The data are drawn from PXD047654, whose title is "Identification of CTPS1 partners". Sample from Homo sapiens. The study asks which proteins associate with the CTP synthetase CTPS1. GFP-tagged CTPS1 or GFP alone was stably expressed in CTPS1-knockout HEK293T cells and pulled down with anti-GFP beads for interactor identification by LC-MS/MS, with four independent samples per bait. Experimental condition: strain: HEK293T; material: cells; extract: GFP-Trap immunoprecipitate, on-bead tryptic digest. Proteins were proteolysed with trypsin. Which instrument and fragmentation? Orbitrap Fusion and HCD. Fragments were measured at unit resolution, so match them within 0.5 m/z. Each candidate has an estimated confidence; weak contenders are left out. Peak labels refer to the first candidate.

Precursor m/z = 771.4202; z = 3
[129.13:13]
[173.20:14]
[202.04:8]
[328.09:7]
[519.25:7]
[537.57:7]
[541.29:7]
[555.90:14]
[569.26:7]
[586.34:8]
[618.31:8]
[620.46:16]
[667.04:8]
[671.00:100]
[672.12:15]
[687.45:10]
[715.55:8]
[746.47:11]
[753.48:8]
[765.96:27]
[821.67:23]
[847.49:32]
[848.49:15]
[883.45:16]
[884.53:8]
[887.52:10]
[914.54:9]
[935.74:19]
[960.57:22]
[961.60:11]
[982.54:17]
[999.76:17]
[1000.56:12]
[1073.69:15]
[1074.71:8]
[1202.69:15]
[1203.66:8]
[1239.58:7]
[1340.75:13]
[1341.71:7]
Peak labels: 519.25 -> y4; 618.31 -> y5; 746.47 -> y6; 847.49 -> y7; 960.57 -> y8; 1073.69 -> y9; 537.57 -> y9 2+; 1202.69 -> y10; 715.55 -> y12 2+; 821.67 -> y14 2+; 935.74 -> y16 2+; 999.76 -> y17 2+; 667.04 -> y17 3+; 202.04 -> b2; 883.45 -> b8; 982.54 -> b9; 555.90 -> b10 2+; 1239.58 -> b11; 620.46 -> b11 2+; 129.13 -> y1-H2O; 541.29 -> b5-NH3; 848.49 -> y7 iso1; 884.53 -> b8 iso1; 961.60 -> y8 iso1; 1074.71 -> y9 iso1; 1203.66 -> y10 iso1
Leading candidate: NSLKDLPDVQELITQVRSEK, high
PTMs: none
Monoisotopic mass: 2311.2383 Da
Intensity explained: 58%
Bond coverage: 13 of 19
Organism: Homo sapiens